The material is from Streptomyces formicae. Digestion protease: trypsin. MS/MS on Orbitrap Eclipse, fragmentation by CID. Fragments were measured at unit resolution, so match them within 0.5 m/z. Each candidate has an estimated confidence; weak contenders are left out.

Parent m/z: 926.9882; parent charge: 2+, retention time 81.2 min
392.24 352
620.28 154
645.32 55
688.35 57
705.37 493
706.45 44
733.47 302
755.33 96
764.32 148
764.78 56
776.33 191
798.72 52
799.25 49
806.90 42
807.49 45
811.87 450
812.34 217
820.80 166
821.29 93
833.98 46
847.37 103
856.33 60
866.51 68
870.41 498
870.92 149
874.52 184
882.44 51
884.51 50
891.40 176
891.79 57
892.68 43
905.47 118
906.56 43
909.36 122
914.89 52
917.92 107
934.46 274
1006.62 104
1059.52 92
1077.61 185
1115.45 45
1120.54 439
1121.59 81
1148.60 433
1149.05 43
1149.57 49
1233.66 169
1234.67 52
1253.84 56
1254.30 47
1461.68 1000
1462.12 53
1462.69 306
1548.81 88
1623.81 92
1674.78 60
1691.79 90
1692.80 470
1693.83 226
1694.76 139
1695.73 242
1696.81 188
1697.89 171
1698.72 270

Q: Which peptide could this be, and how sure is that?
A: {"[+304.2071]-SPMLWSAAPGAGFTR": "99%"}

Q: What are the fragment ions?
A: 705.37 is y7, 776.33 is y8, 847.37 is y9, 934.46 is y10, 1120.54 is y11, 1233.66 is y12, 1461.68 is y14, 392.24 is b1, 620.28 is b3, 733.47 is b4, 1006.62 is b6, 1077.61 is b7, 1148.60 is b8, 688.35 is y7-NH3, 1059.52 is b7-H2O, 917.92 is parent-H2O 2+, 706.45 is y7 iso1, 1121.59 is y11 iso1, 1234.67 is y12 iso1

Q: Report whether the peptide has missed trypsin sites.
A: Count: 0.